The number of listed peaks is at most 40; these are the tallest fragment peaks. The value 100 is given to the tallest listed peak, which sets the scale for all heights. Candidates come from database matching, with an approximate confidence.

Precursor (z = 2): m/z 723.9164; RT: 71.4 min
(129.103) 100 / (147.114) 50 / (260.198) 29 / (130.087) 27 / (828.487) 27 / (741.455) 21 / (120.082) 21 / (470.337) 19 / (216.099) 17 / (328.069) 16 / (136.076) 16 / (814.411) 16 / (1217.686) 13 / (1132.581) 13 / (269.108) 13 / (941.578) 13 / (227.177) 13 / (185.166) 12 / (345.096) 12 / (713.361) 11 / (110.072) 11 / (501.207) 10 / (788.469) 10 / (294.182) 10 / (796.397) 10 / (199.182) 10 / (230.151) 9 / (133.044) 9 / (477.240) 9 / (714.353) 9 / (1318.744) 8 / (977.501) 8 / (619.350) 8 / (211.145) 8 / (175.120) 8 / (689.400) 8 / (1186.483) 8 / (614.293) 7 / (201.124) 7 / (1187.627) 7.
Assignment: KTFEISPSSPIIK [99%]
PTMs: none | Calculated monoisotopic mass: 1445.8130 Da | Precursor error: +3.6 ppm | Share of listed intensity explained: 64% | Taxon: Candida albicans | Precursor neutral mass: 1445.818 Da | Order not shown by the fragments: F3-E4, P7-S9, P10-I11
Identified fragments:
- imm(F), 120.082
- y1-H2O+, 129.103
- y1-NH3+, 130.087
- y1+, 147.114
- II-CO internal, 199.182
- IS internal, 201.124
- PI internal, 211.145
- II internal, 227.177
- b2+, 230.151
- y2+, 260.198
- y4+, 470.337
- FEIS internal, 477.240
- b5+, 619.350
- y7+, 741.455
- y8+, 828.487
- y9+, 941.578
- b9+, 977.501
- b11+, 1187.627
- y11+, 1217.686
- y12+, 1318.744

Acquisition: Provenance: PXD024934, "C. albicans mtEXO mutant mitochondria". In terms of species, the sample is from Candida albicans. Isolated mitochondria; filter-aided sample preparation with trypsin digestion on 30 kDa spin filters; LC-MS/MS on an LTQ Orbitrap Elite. The sample: material: isolated mitochondria; extract: FASP trypsin digest. Digest: trypsin. The instrument was LTQ Orbitrap Elite, and the fragmentation method was HCD.